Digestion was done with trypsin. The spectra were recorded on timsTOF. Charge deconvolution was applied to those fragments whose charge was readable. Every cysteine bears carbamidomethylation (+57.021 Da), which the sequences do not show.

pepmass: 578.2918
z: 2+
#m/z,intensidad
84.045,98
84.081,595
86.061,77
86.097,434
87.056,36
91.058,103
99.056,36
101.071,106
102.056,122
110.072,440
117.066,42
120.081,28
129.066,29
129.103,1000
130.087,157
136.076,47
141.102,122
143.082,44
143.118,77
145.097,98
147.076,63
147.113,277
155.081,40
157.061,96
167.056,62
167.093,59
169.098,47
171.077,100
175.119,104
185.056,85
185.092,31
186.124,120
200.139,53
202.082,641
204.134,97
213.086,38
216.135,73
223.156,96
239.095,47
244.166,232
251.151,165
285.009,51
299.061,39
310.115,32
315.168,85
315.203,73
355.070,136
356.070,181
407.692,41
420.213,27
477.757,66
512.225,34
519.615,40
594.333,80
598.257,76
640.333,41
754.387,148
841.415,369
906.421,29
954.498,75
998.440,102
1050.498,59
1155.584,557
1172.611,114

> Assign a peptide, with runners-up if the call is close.
SNLSNTSHAPK [very strong, 99%]

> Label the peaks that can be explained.
147.113 -> y1 | 244.166 -> y2 | 315.203 -> y3 | 640.333 -> y6 | 754.387 -> y7 | 841.415 -> y8 | 954.498 -> y9 | 477.757 -> y9^2 | 202.082 -> b2 | 315.168 -> b3 | 129.103 -> y1-18 | 130.087 -> y1-17 | 185.056 -> b2-17 | 84.081 -> K-17 immonium | 86.097 -> L/I immonium | 87.056 -> N immonium | 110.072 -> H immonium